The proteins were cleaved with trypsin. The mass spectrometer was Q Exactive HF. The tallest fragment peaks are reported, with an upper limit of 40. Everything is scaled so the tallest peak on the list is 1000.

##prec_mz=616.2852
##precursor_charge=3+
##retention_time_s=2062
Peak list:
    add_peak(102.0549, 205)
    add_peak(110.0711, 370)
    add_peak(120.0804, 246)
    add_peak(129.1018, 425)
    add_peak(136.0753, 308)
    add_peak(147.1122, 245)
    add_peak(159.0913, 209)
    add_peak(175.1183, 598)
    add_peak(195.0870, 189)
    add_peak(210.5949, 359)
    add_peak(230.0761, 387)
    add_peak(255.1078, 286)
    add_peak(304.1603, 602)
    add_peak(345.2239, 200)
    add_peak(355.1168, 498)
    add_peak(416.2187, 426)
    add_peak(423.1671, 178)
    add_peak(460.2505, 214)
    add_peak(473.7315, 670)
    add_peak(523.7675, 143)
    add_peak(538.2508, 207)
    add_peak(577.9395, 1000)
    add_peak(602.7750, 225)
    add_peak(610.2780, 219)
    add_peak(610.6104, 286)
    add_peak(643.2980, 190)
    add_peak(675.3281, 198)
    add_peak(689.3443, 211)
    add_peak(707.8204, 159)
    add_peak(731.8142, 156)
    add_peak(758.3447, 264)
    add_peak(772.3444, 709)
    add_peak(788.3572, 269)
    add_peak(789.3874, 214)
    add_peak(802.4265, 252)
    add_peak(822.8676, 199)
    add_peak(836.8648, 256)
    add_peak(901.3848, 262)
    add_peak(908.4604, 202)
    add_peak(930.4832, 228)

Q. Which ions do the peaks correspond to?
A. 175.1183 y1 +R, 304.1603 y2 +E, 675.3281 y5 +LEE, 416.2187 y6(2+) +R, 473.7315 y7(2+) +D, 538.2508 y8(2+) +E, 602.7750 y9(2+) +E, 731.8142 y11(2+) +EE, 788.3572 y12(2+) +L, 577.9395 y13(3+) +R, 643.2980 b5, 772.3444 b6 +E, 901.3848 b7 +E, 707.8204 b11(2+), 836.8648 b13(2+) +EE, 255.1078 b2-NH3, 610.2780 p-H2O(3+), 610.6104 p-NH3(3+), 102.0549 imm E

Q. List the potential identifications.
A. DRLEEEEDRLEEER 0.99